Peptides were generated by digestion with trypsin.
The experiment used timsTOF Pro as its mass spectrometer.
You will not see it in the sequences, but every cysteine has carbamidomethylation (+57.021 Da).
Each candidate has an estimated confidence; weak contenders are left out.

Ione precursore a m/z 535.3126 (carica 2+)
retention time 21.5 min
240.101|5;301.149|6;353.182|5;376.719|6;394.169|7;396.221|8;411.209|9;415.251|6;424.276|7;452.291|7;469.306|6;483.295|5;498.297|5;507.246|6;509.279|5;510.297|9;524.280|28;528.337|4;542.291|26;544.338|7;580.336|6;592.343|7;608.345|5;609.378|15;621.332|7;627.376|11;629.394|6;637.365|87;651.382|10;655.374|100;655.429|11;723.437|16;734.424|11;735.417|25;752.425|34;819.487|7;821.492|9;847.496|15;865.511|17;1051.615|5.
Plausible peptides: {"LQQATLPIVS": "firm"}
Formula: C48H84N12O15
Intensity explained: 60%
Backbone bonds with an ion: 4 of 9
Species: Bos taurus
Measured neutral mass: 1068.611 Da
Order not shown by the fragments: L1-T5, V9-S10
Annotated peaks: 301.149: int(QAT); 353.182: b3-17; 415.251: y4; 524.280: b5-18; 528.337: y5; 542.291: b5; 627.376: a6; 637.365: b6-18; 655.374: b6; 752.425: b7; 847.496: b8-18; 865.511: b8